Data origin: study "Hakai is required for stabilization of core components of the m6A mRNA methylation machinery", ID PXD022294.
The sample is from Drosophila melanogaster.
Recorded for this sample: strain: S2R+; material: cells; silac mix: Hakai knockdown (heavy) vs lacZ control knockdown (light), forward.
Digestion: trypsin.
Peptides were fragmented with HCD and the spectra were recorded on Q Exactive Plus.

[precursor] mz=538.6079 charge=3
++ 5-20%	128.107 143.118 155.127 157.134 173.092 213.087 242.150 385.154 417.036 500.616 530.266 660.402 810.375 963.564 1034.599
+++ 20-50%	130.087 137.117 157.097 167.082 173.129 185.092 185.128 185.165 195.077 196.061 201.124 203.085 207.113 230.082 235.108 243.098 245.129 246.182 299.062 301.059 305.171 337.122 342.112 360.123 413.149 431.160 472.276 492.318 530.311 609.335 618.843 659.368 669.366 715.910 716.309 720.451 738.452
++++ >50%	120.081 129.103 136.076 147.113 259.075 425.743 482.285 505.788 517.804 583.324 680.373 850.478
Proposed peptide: EM[+15.9949]TAMALGLAHSLSR[+10.0083]
Match confidence: almost certain
PTMs: oxidation on M2 and a heavy SILAC label on R15 | Molecular formula: C60[13C]6H114N16[15N]4O22S2 | Mass error: +4.8 ppm | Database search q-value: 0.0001 | Residues the ladder does not order: E1-M2, G8-L9, S12-S14
Marked peaks:
185.128,y1
213.087,b2-CH4SO
242.150,int(ALG)
259.075,b2-H2O
305.171,y5++
360.123,b3-H2O
425.743,y8++
431.160,b4-H2O
472.276,y4
482.285,y9++
517.804,y10++
583.324,y11++
609.335,y5
618.843,y12++
669.366,y13++
680.373,y6
850.478,y8
963.564,y9
1034.599,y10